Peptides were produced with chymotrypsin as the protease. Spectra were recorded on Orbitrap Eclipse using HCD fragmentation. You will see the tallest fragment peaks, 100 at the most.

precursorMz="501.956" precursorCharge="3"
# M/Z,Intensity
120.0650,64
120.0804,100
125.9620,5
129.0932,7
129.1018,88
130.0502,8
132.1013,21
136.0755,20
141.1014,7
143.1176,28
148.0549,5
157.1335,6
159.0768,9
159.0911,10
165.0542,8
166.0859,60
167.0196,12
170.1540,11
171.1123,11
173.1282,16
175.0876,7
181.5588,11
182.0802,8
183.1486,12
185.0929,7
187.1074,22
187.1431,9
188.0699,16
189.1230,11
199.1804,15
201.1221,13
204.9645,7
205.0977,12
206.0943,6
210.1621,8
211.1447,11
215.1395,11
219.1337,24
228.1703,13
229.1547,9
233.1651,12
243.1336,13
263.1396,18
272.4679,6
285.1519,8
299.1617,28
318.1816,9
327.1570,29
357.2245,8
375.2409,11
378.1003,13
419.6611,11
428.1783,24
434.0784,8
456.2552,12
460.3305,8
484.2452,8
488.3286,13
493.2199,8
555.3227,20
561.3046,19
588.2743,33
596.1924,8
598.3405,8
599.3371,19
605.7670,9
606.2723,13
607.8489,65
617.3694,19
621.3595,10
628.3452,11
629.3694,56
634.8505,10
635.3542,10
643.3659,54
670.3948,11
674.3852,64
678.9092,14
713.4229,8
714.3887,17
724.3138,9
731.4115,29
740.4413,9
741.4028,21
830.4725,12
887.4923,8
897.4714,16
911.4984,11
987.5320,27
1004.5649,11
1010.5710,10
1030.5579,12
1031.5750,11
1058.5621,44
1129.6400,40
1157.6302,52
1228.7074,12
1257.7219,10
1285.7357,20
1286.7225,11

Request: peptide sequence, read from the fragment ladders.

The precursor's neutral mass is 1502.846 Da, given m/z 501.956 and charge 3+.

y series | from C-terminus | start H2O + H+ (19.018):
y1 120.0650: +101.0472 = T
y2 219.1337: +99.0687 = V
y? 561.3046: +342.1709 = a gap consistent with R + W
y? 674.3852: +113.0806 = L/I
y? 887.4923: +213.1071 = a gap consistent with G + R, or N + V
From: last y ion; to: whole peptide (MH+); difference: 616.36 = a gap, left open

b series (read from the N-terminus; start 1.007, a proton):
b2 228.1703: +227.1630 = a gap consistent with K + V
b3 375.2409: +147.0706 = F
b4 488.3286: +113.0877 = L/I
b5 617.3694: +129.0408 = E
b6 731.4115: +114.0421 = N
b7 830.4725: +99.0610 = V
b? 1285.7357: +455.2632 = a gap, left open
The gap from the last b ion to the whole peptide (MH+, less water) is 200.11, which corresponds to a gap consistent with L/I + S, or T + V

These steps get as far as [227.1630 Da]FLENVL[342.1709 Da]VT, leaving the gaps open. L is written for L/I.

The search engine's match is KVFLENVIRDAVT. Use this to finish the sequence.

227.1630 Da is KV, whose residues add up to 227.163.
342.1709 Da is RDA, whose residues add up to 342.165.
The whole peptide comes to 1502.846 Da, against 1502.846 measured.

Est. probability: 99%
Ions assigned: y1+ at 120.0650, imm(F) at 120.0804, y2-H2O+ at 201.1221, b2-H2O+ at 210.1621, b2-NH3+ at 211.1447, y2+ at 219.1337, b2+ at 228.1703, b3-H2O+ at 357.2245, b3+ at 375.2409, int IRDA at 456.2552, a4+ at 460.3305, b4+ at 488.3286, y5+ at 561.3046, b10-NH3++ at 599.3371, b10++ at 607.8489, b5+ at 617.3694, b11-NH3++ at 634.8505, b11-NH3++ isotope at 635.3542, b11++ at 643.3659, y6+ at 674.3852, b6-NH3+ at 714.3887, b6+ at 731.4115, b7+ at 830.4725, y8+ at 887.4923, y10+ at 1129.6400, b11+ at 1285.7357